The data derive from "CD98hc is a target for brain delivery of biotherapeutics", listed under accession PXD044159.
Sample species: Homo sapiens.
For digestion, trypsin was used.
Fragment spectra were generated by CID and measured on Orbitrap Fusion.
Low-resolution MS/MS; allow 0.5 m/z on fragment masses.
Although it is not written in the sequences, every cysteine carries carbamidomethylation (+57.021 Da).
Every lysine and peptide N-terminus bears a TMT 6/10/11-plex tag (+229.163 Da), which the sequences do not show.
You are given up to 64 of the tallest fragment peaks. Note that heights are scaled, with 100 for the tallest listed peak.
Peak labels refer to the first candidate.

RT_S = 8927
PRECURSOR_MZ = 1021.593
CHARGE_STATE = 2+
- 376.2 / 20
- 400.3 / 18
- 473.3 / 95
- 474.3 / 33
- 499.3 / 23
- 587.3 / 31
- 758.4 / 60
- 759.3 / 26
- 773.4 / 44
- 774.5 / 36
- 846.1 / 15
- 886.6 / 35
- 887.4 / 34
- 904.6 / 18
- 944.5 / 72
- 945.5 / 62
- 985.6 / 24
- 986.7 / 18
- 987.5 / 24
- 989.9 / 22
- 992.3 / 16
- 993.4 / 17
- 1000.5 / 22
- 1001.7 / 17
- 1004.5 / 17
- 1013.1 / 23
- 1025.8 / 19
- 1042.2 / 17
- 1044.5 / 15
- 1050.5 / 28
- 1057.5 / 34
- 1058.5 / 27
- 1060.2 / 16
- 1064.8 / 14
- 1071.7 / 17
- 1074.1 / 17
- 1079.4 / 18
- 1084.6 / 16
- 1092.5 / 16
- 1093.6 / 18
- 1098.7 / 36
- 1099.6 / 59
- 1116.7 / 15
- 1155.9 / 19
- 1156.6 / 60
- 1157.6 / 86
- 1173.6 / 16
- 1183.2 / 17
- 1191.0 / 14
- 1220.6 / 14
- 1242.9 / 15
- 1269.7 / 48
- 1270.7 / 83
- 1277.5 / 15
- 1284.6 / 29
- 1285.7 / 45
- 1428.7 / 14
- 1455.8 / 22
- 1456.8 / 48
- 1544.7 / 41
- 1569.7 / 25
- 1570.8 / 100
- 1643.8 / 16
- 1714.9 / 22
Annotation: 376.2 [y1], 473.3 [y2], 587.3 [y3], 773.4 [y4], 886.6 [y5], 985.6 [y6], 1098.7 [y7], 1284.6 [y9], 400.3 [b2], 499.3 [b3], 758.4 [b6], 944.5 [b8], 1057.5 [b9], 1156.6 [b10], 1269.7 [b11], 1455.8 [b12], 1569.7 [b13], 474.3 [y2 isotope], 759.3 [b6 isotope], 986.7 [y6 isotope], 1058.5 [b9 isotope]
Peptide call: VAVGSDADLVIWNPK [99%]
Chemical formula: C88[13C]8H154N20[15N]2O26 | Calculated mass: 2041.1614 Da | Share of listed intensity explained: 40% | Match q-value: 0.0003 | From protein: Dihydropyrimidinase-related protein 4 (DPYSL4, O14531) | Residues: 401-415 | Organism: Homo sapiens